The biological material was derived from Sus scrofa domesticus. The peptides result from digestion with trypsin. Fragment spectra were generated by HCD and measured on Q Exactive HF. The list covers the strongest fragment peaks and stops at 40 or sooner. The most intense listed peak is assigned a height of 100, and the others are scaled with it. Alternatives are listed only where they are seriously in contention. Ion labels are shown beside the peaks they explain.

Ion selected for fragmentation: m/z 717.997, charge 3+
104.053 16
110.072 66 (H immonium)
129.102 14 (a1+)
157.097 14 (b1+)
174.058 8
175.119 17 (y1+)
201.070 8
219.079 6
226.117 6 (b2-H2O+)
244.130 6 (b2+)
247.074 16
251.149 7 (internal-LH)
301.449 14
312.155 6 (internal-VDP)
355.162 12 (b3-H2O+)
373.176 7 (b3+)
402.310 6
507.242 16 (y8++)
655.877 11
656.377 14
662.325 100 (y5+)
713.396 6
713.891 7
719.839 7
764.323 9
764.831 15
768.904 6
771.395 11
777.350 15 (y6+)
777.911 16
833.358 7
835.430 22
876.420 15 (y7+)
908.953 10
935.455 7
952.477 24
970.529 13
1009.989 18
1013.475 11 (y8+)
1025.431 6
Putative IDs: {"[+43.0058]-LSELHC[+57.0215]DQLHVDPENFR": 0.90}
PTMs: carbamylation on the N-terminus and carbamidomethylation on C6 | Formula: C91H138N28O31S | Theoretical neutral mass: 2150.9804 Da | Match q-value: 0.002 | Observed mass: 2150.969 Da | Order taken from the database: L4-L9, P13-F16